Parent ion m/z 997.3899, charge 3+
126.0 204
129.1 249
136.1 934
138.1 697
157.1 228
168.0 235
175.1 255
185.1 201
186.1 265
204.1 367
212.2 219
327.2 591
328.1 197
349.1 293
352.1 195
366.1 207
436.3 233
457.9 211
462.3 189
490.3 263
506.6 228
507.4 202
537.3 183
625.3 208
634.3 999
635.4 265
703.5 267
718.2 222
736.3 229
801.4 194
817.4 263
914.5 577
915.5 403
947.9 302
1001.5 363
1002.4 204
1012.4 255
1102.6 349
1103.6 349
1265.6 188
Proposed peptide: not identified
Observed mass: 2989.148 Da

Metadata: Taxon: Mus musculus. Mass spectrometer used: Orbitrap Fusion Lumos. Fragment masses are of low resolution, good to about 0.5 m/z.